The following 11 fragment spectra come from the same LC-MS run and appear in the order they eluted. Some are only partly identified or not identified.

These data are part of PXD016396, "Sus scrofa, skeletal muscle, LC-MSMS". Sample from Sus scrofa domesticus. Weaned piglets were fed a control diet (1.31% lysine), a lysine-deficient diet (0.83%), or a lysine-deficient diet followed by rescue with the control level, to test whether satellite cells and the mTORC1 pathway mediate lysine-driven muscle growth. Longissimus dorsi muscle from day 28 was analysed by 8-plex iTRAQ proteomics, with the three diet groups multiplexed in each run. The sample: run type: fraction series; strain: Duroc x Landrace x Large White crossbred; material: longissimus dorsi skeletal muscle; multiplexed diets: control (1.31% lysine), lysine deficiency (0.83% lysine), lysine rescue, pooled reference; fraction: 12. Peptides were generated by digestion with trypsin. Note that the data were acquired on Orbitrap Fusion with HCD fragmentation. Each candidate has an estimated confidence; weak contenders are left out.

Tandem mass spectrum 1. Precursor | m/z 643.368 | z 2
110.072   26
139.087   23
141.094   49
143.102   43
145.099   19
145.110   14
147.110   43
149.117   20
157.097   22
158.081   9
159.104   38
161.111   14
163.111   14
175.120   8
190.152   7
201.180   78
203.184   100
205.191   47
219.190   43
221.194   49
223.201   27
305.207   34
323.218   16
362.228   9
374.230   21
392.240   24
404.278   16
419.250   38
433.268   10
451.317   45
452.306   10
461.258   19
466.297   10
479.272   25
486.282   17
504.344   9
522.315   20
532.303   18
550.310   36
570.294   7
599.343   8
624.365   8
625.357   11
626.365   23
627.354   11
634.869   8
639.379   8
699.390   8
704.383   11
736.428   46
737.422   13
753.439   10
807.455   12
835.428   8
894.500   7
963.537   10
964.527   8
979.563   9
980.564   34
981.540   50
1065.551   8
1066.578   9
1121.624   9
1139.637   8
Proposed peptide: [iTRAQ8plex]-SSAPGMK[iTRAQ8plex]
ID confidence: 99%
Also possible: -
Molecular formula: C41[13C]14H96N14[15N]2O16S
Monoisotopic mass: 1284.7321 Da
Bond coverage: 6 of 6
Explained peaks: 736.43 [y4], 451.32 [y1], 550.31 [b3], 479.27 [b2], 392.24 [b1], 522.32 [a3], 461.26 [b2-H2O], 532.30 [b3-H2O], 807.46 [y5], 704.38 [b5], 634.87 [p-NH3^2], 835.43 [b6], 639.38 [y3], 894.50 [y6]

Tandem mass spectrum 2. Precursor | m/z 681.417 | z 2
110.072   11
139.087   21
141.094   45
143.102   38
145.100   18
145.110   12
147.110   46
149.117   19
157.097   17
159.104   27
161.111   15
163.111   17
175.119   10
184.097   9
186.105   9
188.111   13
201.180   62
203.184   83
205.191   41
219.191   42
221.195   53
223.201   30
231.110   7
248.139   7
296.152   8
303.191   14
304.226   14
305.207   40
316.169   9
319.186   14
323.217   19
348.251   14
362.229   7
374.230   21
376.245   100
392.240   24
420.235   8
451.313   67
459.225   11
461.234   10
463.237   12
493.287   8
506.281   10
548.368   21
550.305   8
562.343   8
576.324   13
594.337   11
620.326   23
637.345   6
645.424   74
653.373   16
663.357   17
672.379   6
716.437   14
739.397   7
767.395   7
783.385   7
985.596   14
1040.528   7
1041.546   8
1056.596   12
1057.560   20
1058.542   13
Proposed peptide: [iTRAQ8plex]-APATAPPK[iTRAQ8plex] with an M+1 precursor
ID confidence: 90%
Also possible: -
Molecular formula: C48[13C]14H105N15[15N]2O16
Monoisotopic mass: 1359.8336 Da
Bond coverage: 4 of 7
Explained peaks: 376.25 [b1], 645.42 [y3], 451.31 [y1], 548.37 [y2], 985.60 [y7], 348.25 [a1], 716.44 [b5]

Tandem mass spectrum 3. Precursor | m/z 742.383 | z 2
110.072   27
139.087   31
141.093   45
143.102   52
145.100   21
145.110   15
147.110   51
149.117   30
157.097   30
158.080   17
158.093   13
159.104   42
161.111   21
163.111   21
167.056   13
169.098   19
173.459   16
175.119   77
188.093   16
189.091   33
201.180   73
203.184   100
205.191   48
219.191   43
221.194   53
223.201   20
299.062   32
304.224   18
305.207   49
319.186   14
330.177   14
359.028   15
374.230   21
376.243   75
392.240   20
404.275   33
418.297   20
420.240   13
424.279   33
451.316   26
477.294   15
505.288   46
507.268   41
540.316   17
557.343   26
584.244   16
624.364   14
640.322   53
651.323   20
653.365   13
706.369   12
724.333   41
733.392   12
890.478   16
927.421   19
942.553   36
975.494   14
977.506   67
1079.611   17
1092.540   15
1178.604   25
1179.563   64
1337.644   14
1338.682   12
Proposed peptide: [iTRAQ8plex]-SDSGP[Oxidation]YPLTAR
ID confidence: 75%
Also possible: anything else (25%)
Explained peaks: 175.12 [y1], 977.51 [y9], 507.27 [b2], 557.34 [y5], 651.32 [b4], 392.24 [b1], 927.42 [b6], 540.32 [y5-NH3], 890.48 [y8], 1092.54 [y10], 330.18 [y3-NH3], 158.09 [y1-NH3], 733.39 [p-H2O^2]

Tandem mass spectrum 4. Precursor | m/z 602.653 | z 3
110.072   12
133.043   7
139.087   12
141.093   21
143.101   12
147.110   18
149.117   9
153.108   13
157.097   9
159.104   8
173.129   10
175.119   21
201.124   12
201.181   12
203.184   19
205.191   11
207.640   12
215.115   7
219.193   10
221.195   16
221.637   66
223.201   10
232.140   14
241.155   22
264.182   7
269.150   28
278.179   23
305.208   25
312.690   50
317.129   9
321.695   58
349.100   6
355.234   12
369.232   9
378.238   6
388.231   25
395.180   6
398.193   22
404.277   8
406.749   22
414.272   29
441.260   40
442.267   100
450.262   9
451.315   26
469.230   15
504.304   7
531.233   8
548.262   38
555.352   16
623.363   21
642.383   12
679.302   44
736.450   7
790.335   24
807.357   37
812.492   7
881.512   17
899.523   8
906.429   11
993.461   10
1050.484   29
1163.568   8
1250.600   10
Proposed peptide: [iTRAQ8plex]-HLSLGSVQMC[Carbamidomethyl]GVGR with an M+1 precursor
ID confidence: 99%
Also possible: -
Molecular formula: C68[13C]7H129N24[15N]O22S2
Monoisotopic mass: 1803.9391 Da
Bond coverage: 12 of 13
Explained peaks: 442.27 [b1], 221.64 [b1^2], 321.70 [b3^2], 312.69 [b3-H2O^2], 679.30 [y6], 441.26 [b6-H2O^2], 548.26 [y5], 807.36 [y7], 414.27 [a1], 1050.48 [y10], 388.23 [y4], 790.34 [y7-NH3], 278.18 [b2^2], 406.75 [b5^2], 175.12 [y1], 881.51 [b6-H2O], 555.35 [b2], 232.14 [y2], 642.38 [b3], 110.07 [Imm-H], 201.12 [internal LS], 906.43 [y8], 173.13 [internal LS-CO], 993.46 [y9], 1250.60 [y12], 157.10 [internal GV], 450.26 [b6^2], 317.13 [internal C[Carbamidomethyl]GV], 369.23 [b4-H2O^2], 899.52 [b6], 1163.57 [y11], 531.23 [y5-NH3], 215.12 [y2-NH3], 133.04 [Imm-C(cam)], 812.49 [b5], 349.10 [internal MC[Carbamidomethyl]G], 378.24 [b4^2]

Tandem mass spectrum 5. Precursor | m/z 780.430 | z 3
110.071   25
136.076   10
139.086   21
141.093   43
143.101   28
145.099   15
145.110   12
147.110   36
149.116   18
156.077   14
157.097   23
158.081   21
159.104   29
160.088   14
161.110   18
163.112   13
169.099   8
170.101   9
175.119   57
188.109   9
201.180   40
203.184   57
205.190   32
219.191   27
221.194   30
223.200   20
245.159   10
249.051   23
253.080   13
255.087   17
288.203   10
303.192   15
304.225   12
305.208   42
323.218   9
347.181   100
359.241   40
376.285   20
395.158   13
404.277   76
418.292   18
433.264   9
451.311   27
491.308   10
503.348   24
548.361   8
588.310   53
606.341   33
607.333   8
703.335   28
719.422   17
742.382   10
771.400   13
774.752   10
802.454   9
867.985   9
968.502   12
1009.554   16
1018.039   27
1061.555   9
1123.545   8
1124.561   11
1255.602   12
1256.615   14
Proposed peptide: [iTRAQ8plex]-VSDLTQAANK[iTRAQ8plex]N[Deamidated]NDALR
ID confidence: 98%
Also possible: -
Molecular formula: C84[13C]14H167N29[15N]2O34
Monoisotopic mass: 2338.2702 Da
Bond coverage: 9 of 15
Explained peaks: 404.28 [b1], 175.12 [y1], 588.31 [y5], 359.24 [y3], 606.34 [b3], 703.34 [y6], 1018.04 [b14-NH3^2], 376.29 [a1], 719.42 [b4], 968.50 [y15^2], 288.20 [y2], 491.31 [b2], 774.75 [p-NH3^3], 802.45 [b5-H2O], 867.99 [b11-NH3^2]

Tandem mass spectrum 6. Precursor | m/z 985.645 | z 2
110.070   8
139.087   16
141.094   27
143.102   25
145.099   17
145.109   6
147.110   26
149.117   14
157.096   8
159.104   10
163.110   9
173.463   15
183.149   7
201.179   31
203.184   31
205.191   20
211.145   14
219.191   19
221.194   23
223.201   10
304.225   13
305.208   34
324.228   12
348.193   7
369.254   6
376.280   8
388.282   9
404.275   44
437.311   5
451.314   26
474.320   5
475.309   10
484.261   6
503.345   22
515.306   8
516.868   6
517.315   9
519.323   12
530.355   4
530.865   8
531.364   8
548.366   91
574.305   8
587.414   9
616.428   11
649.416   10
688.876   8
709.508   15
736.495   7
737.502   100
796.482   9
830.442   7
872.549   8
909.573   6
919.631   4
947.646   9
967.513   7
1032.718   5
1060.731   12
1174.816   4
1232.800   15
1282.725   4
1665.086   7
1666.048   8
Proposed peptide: [iTRAQ8plex]-K[iTRAQ8plex]PLIIFTPK[iTRAQ8plex] with an M+1 precursor
ID confidence: 99%
Also possible: -
Molecular formula: C74[13C]21H161N20[15N]3O20
Monoisotopic mass: 1968.2904 Da
Bond coverage: 7 of 8
Explained peaks: 737.50 [b1], 548.37 [y2], 451.31 [y1], 1232.80 [y8], 709.51 [a1], 1060.73 [b4], 324.23 [internal PLI], 649.42 [y3], 796.48 [y4], 587.41 [b5^2], 947.65 [b3], 531.36 [b4^2 isotope], 530.87 [b4^2], 909.57 [y5], 437.31 [internal PLII], 530.36 [y2-H2O]

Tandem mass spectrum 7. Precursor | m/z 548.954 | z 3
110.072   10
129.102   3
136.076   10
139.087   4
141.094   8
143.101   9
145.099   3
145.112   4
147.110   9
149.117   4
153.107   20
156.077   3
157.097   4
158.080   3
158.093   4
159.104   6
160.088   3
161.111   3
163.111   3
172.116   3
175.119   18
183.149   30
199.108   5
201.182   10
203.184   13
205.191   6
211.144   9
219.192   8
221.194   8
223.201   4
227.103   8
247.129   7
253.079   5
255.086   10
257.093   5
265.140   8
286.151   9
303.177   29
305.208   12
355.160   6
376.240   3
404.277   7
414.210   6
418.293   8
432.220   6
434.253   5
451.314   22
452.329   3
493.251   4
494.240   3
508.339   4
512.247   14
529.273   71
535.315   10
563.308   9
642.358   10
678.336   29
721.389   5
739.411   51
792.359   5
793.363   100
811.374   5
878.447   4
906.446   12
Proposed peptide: [iTRAQ8plex]-EFD[Dehydrated]DLPLPEQR
ID confidence: 65%
Also possible: [iTRAQ8plex]-E[Dehydrated]FDDLPLPEQR (10%); anything else (25%)
Explained peaks for the leading candidate: 793.36 [b4], 529.27 [y4], 739.41 [y6], 183.15 [internal LP-CO], 678.34 [b3], 303.18 [y2], 175.12 [y1], 512.25 [y4-NH3], 906.45 [b5], 642.36 [y5], 286.15 [y2-NH3], 563.31 [b2-H2O], 211.14 [internal LP], 227.10 [internal PE], 265.14 [y4^2], 432.22 [y3], 355.16 [internal PEQ], 414.21 [y3-H2O], 199.11 [internal PE-CO], 721.39 [y6-H2O], 434.25 [b1], 158.09 [y1-NH3]

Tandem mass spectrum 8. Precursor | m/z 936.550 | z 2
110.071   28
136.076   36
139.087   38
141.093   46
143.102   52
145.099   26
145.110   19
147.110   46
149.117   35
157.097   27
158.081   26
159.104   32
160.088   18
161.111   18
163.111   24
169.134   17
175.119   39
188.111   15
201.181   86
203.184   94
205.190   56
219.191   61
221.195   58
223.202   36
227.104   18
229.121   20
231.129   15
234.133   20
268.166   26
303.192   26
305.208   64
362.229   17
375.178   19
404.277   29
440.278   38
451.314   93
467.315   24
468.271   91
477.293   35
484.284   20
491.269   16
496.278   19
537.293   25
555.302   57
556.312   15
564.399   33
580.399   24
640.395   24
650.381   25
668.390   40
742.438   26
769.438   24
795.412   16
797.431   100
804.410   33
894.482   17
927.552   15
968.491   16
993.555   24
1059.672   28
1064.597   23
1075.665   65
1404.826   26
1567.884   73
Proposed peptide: not identified

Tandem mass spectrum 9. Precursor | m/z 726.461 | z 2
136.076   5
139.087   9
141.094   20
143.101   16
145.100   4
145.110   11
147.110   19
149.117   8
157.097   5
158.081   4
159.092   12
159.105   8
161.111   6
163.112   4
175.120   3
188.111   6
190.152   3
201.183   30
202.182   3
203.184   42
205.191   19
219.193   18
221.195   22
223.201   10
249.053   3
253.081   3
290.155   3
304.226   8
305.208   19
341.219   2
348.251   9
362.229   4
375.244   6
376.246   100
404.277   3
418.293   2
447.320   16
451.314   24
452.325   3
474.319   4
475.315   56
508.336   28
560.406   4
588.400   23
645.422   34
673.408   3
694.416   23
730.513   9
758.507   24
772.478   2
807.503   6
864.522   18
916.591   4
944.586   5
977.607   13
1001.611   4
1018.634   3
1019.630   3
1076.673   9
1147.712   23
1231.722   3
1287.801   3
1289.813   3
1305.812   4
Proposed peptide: [iTRAQ8plex]-AVLGLWGK[iTRAQ8plex]
ID confidence: 99%
Also possible: -
Molecular formula: C55[13C]14H114N16[15N]2O15
Monoisotopic mass: 1450.9121 Da
Bond coverage: 7 of 7
Explained peaks: 376.25 [b1], 475.32 [b2], 645.42 [b4], 508.34 [y2], 758.51 [b5], 451.31 [y1], 588.40 [b3], 694.42 [y3], 864.52 [y5], 447.32 [a2], 977.61 [y6], 159.09 [Imm-W], 730.51 [a5], 348.25 [a1], 1076.67 [y7], 807.50 [y4], 944.59 [b6], 560.41 [a3], 1001.61 [b7], 916.59 [a6]

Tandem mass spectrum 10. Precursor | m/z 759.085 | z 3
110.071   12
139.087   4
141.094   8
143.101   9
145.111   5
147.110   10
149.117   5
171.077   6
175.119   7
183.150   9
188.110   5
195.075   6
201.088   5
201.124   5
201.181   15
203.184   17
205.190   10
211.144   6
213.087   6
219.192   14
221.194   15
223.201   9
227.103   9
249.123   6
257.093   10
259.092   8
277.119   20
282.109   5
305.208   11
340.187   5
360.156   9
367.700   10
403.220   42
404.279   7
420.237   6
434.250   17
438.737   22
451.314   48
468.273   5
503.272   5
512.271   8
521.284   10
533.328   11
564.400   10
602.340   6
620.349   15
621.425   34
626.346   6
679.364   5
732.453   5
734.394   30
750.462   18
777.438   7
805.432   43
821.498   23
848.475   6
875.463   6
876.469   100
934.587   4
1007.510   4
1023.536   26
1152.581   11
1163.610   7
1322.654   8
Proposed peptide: [iTRAQ8plex]-ESVNAAFETSLAEGLK[iTRAQ8plex] with an M+1 precursor
ID confidence: 99%
Also possible: -
Molecular formula: C86[13C]14H164N24[15N]2O33
Monoisotopic mass: 2273.2365 Da
Bond coverage: 14 of 15
Explained peaks: 876.47 [b6], 451.31 [y1], 805.43 [b5], 621.43 [y3], 734.39 [b4], 1023.54 [b7], 821.50 [y5], 277.12 [internal FE], 750.46 [y4], 434.25 [b1], 620.35 [b3], 1152.58 [b8], 305.21 [tag ion], 521.28 [b2], 564.40 [y2], 1322.65 [b10-H2O], 777.44 [a5], 848.48 [a6], 602.34 [b3-H2O], 249.12 [internal FE-CO], 732.45 [y4-H2O], 503.27 [b2-H2O], 201.09 [internal AE], 201.12 [internal SL], 934.59 [y6]

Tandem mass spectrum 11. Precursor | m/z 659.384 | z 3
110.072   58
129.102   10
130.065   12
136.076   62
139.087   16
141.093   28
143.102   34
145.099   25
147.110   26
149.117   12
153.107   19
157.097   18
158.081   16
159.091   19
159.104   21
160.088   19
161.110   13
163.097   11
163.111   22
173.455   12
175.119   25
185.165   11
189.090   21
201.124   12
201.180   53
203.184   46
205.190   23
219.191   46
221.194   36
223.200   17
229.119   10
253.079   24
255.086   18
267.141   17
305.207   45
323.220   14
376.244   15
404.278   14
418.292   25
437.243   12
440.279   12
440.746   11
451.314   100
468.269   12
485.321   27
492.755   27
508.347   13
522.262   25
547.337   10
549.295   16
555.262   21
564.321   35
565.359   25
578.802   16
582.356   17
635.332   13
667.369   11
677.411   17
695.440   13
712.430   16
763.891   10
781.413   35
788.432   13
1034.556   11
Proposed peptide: [iTRAQ8plex]-FTNNVATLVFNK[iTRAQ8plex]
ID confidence: 70%
Also possible: anything else (30%)
Explained peaks: 451.31 [y1], 781.41 [b4], 565.36 [y2], 712.43 [y3], 667.37 [b3], 1034.56 [b7-H2O]